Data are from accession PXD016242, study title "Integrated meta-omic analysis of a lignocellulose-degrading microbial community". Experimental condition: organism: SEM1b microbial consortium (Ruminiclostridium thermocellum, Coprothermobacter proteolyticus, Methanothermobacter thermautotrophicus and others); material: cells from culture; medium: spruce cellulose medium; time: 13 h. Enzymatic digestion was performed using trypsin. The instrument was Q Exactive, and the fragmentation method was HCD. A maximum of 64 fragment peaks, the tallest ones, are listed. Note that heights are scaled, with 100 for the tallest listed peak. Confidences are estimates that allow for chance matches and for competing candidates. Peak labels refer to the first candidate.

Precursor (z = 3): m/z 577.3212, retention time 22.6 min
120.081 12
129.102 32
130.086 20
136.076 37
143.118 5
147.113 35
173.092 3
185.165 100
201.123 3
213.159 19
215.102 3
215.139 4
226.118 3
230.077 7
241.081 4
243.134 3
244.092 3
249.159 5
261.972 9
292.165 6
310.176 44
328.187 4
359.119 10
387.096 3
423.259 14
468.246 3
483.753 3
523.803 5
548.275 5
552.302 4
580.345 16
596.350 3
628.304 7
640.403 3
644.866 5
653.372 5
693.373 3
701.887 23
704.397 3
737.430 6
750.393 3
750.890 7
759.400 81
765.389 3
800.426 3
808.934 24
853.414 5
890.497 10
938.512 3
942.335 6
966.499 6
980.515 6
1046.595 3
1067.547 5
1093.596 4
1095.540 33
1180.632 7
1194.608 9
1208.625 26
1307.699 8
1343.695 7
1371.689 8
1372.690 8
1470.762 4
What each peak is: y1-H2O = 129.102 | y1-NH3 = 130.086 | imm(Y) = 136.076 | y1 = 147.113 | a2 = 185.165 | b2 = 213.159 | int. VD = 215.102 | int. EI-CO = 215.139 | int. PQ = 226.118 | int. DN = 230.077 | int. EI = 243.134 | int. NE = 244.092 | y2-H2O = 292.165 | y2 = 310.176 | b3 = 328.187 | int. DNE = 359.119 | y3 = 423.259 | int. PQLE = 468.246 | y8++ = 523.803 | y4 = 552.302 | y9++ = 580.345 | y10++ = 644.866 | y11-NH3++ = 693.373 | y11++ = 701.887 | y12-H2O++ = 750.393 | y12-NH3++ = 750.890 | y12++ = 759.400 | y13-NH3++ = 800.426 | y13++ = 808.934 | y7 = 890.497 | y8 = 1046.595 | b11 = 1307.699
Top candidate: LVDNEIRPQLELYK
How sure: secure, 99%
Other possibilities: nothing close
Elemental formula: C78H128N20O24 | Precursor error: +0.4 ppm | Share of listed intensity explained: 71% | Bonds covered: 11 of 13 | Source protein: DUF438 domain-containing protein (Cthe_1509, A3DFK8) | Protein positions: 109-122 | Organism: Acetivibrio thermocellus | Observed mass: 1728.942 Da